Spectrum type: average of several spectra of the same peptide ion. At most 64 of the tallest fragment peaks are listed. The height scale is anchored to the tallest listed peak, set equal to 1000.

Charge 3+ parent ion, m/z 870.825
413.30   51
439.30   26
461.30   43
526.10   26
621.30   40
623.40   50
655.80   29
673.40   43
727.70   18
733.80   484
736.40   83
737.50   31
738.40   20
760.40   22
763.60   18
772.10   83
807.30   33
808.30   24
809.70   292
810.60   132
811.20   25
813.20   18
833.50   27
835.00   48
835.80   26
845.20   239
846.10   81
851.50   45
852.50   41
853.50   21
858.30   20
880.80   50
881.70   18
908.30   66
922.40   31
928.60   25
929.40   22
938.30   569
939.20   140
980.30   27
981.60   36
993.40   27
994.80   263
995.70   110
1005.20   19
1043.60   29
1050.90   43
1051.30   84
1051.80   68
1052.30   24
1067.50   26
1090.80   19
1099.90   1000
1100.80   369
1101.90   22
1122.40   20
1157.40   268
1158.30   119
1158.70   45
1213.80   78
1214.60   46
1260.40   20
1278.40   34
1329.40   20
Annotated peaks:
673.40: y6
845.20: y16^2+
880.80: y17^2+ +A
994.80: y19^2+ +LD
1051.30: y20^2+ +L
1099.90: y21^2+ +P
733.80: y21^3+
1157.40: y22^2+ +D
1213.80: y23^2+ +I
413.30: b4
623.40: b6 +PL
736.40: b7 +L
851.50: b8 +D
922.40: b9 +A
809.70: y15^2+ or y23^3+
938.30: y18^2+ or y8
737.50: b7 13C
Sequence: LAIDPLLDAAPVDIAALQHGSLLQR 99%
Monoisotopic mass: 2609.4541 Da; Intensity explained: 62%; Bond coverage: 9 of 24; Source protein: Pyridine nucleotide-disulfide oxidoreductase domain-containing protein 2 (Pyroxd2, Q68FT3); Position in protein: 171-195

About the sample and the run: The sample comes from Rattus norvegicus. For these spectra the fragmentation method was CID. The fragment scans are low resolution (about ±0.5 m/z).